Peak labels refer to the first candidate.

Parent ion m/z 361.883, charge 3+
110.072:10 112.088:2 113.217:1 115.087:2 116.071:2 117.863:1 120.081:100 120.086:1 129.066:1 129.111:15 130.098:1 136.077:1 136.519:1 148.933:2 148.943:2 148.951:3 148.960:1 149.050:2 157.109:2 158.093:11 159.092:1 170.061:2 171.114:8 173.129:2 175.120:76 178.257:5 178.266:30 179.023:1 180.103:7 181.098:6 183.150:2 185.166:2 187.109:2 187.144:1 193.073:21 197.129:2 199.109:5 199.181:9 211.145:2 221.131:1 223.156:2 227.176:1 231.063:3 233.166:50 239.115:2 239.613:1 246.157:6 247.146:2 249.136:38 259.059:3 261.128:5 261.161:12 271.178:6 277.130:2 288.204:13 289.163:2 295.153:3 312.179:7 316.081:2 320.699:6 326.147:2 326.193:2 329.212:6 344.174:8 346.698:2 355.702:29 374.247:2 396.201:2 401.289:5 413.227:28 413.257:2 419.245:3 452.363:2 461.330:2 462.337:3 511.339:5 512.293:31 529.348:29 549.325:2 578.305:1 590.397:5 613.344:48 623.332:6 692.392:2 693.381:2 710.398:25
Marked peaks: 175.12 = y1 +R, 312.18 = y2 +H, 413.23 = y3 +T, 512.29 = y4 +V, 613.34 = y5 +T, 710.40 = y6 +P, 355.70 = y6++, 261.16 = b2 +FI, 374.25 = b3 +L, 157.11 = y1-H2O, 158.09 = y1-NH3, 295.15 = y2-NH3, 396.20 = y3-NH3, 692.39 = y6-H2O, 346.70 = y6-H2O++, 233.17 = a2, 171.11 = internal-PT-CO, 181.10 = internal-PT-H2O, 183.15 = internal-LP-CO, 199.11 = internal-PT, 199.18 = internal-IL-CO, 211.15 = internal-LP, 227.18 = internal-IL, 239.12 = internal-TH, 110.07 = immonium H, 112.09 = immonium R-NH3, 120.08 = immonium F
What it could be:
* FILPTVTHR (0.99)
PTMs: none
Elemental formula: C51H82N14O12
Monoisotopic mass: 1082.6237 Da
Share of listed intensity explained: 62%
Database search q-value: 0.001
From protein: Lipid-A-disaccharide synthase (lpxB, Q2K8X5)
Residues: 228-236
Organism: Rhizobium etli

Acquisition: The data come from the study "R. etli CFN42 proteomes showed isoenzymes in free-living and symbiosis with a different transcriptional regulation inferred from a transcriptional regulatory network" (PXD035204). Sample source (organism): Rhizobium etli CFN 42. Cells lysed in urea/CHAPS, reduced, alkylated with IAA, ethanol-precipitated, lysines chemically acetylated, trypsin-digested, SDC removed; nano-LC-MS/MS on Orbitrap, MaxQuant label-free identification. Recorded for this sample: strain: CFN42; material: bacteroids from root nodules; setting: symbiosis with Phaseolus vulgaris; time: 18 days post-inoculation. Proteins were digested with trypsin. These are HCD spectra acquired on LTQ.